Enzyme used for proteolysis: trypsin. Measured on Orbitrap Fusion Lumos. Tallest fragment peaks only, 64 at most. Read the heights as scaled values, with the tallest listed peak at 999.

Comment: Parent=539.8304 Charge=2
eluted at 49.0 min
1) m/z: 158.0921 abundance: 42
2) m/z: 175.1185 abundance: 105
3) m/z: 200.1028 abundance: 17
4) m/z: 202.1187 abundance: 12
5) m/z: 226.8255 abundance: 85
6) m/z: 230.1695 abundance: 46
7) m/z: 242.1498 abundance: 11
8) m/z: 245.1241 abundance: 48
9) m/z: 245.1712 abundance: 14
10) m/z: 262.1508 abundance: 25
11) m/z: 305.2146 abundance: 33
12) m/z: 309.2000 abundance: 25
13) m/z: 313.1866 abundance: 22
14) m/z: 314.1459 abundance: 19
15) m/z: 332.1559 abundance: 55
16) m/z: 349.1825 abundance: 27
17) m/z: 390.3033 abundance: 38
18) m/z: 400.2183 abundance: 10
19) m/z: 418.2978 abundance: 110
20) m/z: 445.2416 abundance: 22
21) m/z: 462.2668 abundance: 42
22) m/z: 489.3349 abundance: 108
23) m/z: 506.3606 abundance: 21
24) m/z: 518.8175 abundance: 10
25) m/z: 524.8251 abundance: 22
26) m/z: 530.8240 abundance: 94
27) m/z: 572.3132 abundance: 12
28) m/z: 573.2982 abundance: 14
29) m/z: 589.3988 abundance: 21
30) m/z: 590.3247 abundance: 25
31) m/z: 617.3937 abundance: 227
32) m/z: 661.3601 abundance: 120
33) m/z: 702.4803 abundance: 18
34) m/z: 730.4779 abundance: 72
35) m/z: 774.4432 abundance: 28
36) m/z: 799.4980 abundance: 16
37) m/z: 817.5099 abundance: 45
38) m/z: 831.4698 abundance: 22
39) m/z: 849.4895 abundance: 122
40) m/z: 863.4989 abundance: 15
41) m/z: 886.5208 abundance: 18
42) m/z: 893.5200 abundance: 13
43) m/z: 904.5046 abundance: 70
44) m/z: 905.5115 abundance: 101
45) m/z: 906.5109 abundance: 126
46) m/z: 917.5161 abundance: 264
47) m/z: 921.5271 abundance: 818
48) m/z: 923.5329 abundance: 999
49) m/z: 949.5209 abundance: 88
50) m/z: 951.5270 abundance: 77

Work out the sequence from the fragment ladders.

The precursor ion (m/z 539.8304, charge 2+) has a neutral mass of 1077.646 Da.

y ladder (C-terminus first), start = water + proton (19.018):
y1 175.1185: +156.1007 = R
y2 262.1508: +87.0323 = S
y3 349.1825: +87.0317 = S
y4 462.2668: +113.0843 = L/I
y5 590.3247: +128.0579 = Q
y6 661.3601: +71.0354 = A
From the final y ion to the full peptide (MH+): 417.29 = L/I with the terminal +304.21

With a proton (1.007) as the starting point, the b ladder from the N-terminus reads:
b1 418.2978: +417.2905 = L/I with the terminal +304.21
b2 489.3349: +71.0371 = A
b3 617.3937: +128.0588 = Q
b4 730.4779: +113.0842 = L/I
b5 817.5099: +87.0320 = S
Final b -> MH+ less water: 243.13 = maybe R + S; order not shown

Spectrum assigned to [TMTpro]-LAQLSSR (calc. 1077.647 Da). Caveat: nothing in these steps tells L from I.

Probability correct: 0.99
Fragment ions: 158.0921: y1-NH3, 175.1185: y1, 245.1241: y2-NH3, 262.1508: y2, 305.2146: tag ion, 313.1866: int. AQL, 332.1559: y3-NH3, 349.1825: y3, 390.3033: a1, 400.2183: int. AQLS, 418.2978: b1, 445.2416: y4-NH3, 462.2668: y4, 489.3349: b2, 530.8240: prec-H2O 2+, 572.3132: y5-H2O, 573.2982: y5-NH3, 589.3988: a3, 590.3247: y5, 617.3937: b3, 661.3601: y6, 702.4803: a4, 730.4779: b4, 799.4980: b5-H2O, 817.5099: b5